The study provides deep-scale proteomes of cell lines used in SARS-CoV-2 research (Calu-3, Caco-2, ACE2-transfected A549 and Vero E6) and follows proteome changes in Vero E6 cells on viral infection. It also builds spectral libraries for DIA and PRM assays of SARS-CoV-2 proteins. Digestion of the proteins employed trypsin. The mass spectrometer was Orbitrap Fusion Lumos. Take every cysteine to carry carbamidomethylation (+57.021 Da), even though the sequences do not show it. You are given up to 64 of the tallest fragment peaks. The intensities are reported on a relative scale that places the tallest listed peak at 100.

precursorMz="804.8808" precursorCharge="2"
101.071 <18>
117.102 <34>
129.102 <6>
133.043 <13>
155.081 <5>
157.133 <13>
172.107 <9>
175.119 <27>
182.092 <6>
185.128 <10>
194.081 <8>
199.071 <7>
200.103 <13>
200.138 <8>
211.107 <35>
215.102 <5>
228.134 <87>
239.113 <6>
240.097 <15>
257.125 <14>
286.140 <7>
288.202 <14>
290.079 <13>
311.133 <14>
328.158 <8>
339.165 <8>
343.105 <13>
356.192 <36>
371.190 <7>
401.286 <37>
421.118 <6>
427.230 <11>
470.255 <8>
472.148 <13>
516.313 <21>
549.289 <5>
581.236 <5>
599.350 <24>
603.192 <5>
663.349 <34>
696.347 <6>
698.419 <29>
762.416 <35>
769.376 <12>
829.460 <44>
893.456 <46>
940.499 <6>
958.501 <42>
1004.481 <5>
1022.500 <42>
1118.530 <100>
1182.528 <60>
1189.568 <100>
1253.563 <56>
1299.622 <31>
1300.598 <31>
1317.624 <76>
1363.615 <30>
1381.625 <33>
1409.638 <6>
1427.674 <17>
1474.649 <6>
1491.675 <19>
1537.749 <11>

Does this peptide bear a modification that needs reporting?
Yes, report oxidation on M9.

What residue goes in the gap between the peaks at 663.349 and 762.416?
The gap equals 99.067 and corresponds to valine (V), which has a residue mass of 99.068.

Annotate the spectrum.
175.119 is y1 +R, 288.202 is y2 +L, 401.286 is y3 +I, 516.313 is y4 +D, 663.349 is y5 +M[+15.9949], 762.416 is y6 +V, 893.456 is y7 +M, 1022.500 is y8 +E, 1182.528 is y9 +C, 1253.563 is y10 +A, 1381.625 is y11 +Q, 228.134 is b2 +VQ, 356.192 is b3 +Q, 427.230 is b4 +A, 599.350 is y5-64, 698.419 is y6-64, 829.460 is y7-64, 958.501 is y8-64, 1004.481 is y8-18, 1118.530 is y9-64, 1189.568 is y10-64, 1317.624 is y11-64, 1363.615 is y11-18, 1491.675 is y12-18, 211.107 is b2-17, 339.165 is b3-17, 200.138 is a2, 172.107 is int QA-28, 200.103 is int QA, 257.125 is int QQ, 290.079 is int CE, 421.118 is int CEM, 101.071 is imm Q, 133.043 is imm C(cam)

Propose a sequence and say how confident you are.
VQQACEMVM[+15.9949]DILR (99%)

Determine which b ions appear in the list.
b2, b3 and b4.

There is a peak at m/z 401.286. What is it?
For m/z 401.286, the assignment is y3: the last 3 residues (ILR), charge 1+.

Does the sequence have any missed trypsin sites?
There are none.

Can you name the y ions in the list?
y1, y2, y3, y4, y5, y6, y7, y8, y9, y10 and y11.